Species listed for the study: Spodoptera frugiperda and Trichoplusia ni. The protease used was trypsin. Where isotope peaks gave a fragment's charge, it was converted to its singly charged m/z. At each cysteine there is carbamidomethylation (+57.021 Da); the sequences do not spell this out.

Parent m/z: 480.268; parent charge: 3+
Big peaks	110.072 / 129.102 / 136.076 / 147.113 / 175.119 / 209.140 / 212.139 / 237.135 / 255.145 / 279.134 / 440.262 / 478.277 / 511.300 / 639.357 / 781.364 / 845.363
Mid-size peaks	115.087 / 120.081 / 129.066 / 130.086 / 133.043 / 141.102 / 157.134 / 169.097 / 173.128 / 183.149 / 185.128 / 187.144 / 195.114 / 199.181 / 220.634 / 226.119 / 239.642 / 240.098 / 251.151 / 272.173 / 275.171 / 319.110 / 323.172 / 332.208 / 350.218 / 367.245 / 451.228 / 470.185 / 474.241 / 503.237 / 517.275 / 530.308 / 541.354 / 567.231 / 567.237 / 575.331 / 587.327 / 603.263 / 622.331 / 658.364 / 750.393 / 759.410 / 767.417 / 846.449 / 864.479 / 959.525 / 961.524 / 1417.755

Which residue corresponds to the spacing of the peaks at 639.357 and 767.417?
The gap is 128.060, which matches glutamine (Q), residue mass 128.059.

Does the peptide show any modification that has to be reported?
No modification to report.

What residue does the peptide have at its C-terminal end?
Arginine, R.

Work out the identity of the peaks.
[(175.119, "y1 +R"), (272.173, "y2 +P"), (440.262, "y4 +PA"), (220.634, "y4^2"), (511.300, "y5 +A"), (639.357, "y6 +Q"), (767.417, "y7 +Q"), (961.524, "y9 +PP"), (237.135, "b2 +HV"), (350.218, "b3 +I"), (478.277, "b4 +Q"), (239.642, "b4^2"), (575.331, "b5 +P"), (255.145, "y2-17"), (622.331, "y6-17"), (750.393, "y7-17"), (332.208, "b3-18"), (209.140, "a2"), (141.102, "int AP-28"), (169.097, "int AP"), (195.114, "int PP"), (226.119, "int QP"), (323.172, "int QPP"), (451.228, "int QPPQ"), (110.072, "Imm-H")]

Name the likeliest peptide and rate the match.
1. HVIQPPQQAPAPR (0.99)

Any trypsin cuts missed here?
No, none.

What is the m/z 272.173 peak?
m/z: 272.173 | Ion: y2 | Description: the last 2 residues (PR), charge 1+